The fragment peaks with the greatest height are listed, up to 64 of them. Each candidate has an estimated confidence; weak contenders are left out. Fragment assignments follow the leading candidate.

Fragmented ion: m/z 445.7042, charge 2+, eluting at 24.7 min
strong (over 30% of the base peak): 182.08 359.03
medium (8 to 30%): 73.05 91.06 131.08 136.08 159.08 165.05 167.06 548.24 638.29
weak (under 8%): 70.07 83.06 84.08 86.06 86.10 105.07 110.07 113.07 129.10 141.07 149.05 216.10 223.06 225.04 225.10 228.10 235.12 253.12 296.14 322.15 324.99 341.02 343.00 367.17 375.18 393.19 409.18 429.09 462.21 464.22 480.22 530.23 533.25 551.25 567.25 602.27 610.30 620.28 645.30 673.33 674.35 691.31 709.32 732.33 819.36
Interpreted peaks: y1 182.08; y2 253.12; y5 548.24; y6 645.30; y7 732.33; y8 819.36; b2 159.08; b5 480.22; b6 567.25; b7 638.29; b8 709.32; y5-H2O 530.23; b2-H2O 141.07; b3-H2O 228.10; b5-H2O 462.21; b7-H2O 620.28; b8-H2O 691.31; a2 131.08; a7 610.30; int HSA 296.14; int SPH 322.15; int HSAA 367.17; int PHSA 393.19; int SSPH 409.18; int PHSAA 464.22; P immonium 70.07; H immonium 110.07; Y immonium 136.08
Candidates, best first:
1) ASSPHSAAY (99%)
Formula: C38H55N11O14; Precursor mass error: +1.0 ppm; Bonds covered: 8 of 8; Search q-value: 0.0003; Source protein: E3 ubiquitin-protein ligase MIB1 (MIB1, Q86YT6); Protein's organism: Homo sapiens; Measured neutral mass: 889.394 Da

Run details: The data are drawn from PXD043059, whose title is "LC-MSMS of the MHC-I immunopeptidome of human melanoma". Derived from Homo sapiens. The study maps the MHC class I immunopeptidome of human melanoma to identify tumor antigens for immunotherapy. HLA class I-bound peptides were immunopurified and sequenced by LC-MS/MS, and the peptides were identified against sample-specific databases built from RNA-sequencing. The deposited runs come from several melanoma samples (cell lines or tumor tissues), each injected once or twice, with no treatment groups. Sample conditions: extract: MHC class I immunoprecipitated peptides. Was there a digestion step? No, the peptides were measured without protease treatment. The instrument in this experiment was orbitrap.